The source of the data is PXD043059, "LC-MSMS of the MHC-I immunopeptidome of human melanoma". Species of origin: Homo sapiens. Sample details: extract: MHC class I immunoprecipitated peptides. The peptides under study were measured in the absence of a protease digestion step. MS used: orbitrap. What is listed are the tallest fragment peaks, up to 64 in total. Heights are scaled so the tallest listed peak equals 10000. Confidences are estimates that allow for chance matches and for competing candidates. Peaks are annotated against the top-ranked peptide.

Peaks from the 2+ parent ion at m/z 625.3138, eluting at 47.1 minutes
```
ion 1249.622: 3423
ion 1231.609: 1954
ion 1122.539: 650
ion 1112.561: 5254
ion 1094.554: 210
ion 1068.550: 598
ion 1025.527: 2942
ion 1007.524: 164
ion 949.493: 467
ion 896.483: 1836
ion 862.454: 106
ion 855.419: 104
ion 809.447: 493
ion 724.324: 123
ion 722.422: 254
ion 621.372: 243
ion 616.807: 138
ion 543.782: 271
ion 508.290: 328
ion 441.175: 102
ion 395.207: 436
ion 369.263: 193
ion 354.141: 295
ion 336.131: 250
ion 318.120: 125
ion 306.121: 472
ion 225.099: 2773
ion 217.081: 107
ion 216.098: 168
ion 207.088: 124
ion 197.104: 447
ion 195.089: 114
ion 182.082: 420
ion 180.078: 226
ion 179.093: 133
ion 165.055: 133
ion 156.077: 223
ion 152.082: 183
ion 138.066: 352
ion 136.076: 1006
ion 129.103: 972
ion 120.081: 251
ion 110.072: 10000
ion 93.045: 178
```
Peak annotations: 182.082 = y1 +Y, 395.207 = y3 +GR, 508.290 = y4 +I, 621.372 = y5 +L, 722.422 = y6 +T, 809.447 = y7 +S, 896.483 = y8 +S, 1025.527 = y9 +E, 1112.561 = y10 +S, 225.099 = b2 +HS, 354.141 = b3 +E, 441.175 = b4 +S, 855.419 = b8, 1068.550 = b10 +GR, 1007.524 = y9-18, 1094.554 = y10-18, 207.088 = b2-18, 336.131 = b3-18, 306.121 = b6-18^2, 724.324 = b7-18, 197.104 = a2, 616.807 = prec-17^2, 1249.622 = prec, 217.081 = internal-SE, 110.072 = imm(H), 136.076 = imm(Y)
Interpretation: HSESSTLIGRY
Reliability: near certain, 99%
Alternative assignments: none close
Elemental formula: C53H84N16O19
Calculated mass: 1248.6099 Da
Intensity explained: 83%
Backbone bonds with an ion: 9 of 10
Source protein: Bone morphogenetic protein 1 (BMP1, P13497)